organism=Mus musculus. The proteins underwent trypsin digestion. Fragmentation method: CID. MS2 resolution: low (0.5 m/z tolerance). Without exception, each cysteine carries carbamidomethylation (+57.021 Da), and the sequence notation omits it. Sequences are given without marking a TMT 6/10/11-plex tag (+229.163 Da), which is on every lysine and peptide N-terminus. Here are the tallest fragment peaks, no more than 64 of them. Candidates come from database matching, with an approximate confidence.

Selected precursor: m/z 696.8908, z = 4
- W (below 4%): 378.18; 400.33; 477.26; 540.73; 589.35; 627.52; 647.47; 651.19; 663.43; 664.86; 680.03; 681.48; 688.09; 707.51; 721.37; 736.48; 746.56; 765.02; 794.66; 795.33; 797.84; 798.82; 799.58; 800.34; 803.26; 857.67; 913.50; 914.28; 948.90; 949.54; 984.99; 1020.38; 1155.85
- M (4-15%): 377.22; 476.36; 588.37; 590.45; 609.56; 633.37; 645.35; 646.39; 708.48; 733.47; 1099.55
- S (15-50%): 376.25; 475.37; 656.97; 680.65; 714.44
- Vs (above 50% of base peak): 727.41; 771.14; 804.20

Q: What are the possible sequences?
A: EQASHLGGAVFSGAGNIAAATGLVK
Match confidence: confident
Close rivals: none

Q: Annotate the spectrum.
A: 771.14 b14 2+; 376.25 y1; 714.44 y21 3+; 475.37 y2; 645.35 b4 or y4; 377.22 y1 isotope; 476.36 y2 isotope; 588.37 y3; 1099.55 b22 2+; 590.45 b10 2+; 746.56 y5; 984.99 b19 2+; 707.51 b12 2+; 948.90 b18 2+; 589.35 y3 isotope

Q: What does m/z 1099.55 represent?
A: Peak m/z 1099.55 -> b22 2+: the first 22 residues (EQASHLGGAVFSGAGNIAAATG), charge 2+.

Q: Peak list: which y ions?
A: y1, y2, y3, y5 and y21.

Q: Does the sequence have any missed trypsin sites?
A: The peptide contains none.

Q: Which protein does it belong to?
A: Beta-synuclein (Sncb, Q91ZZ3), residues 60 to 84.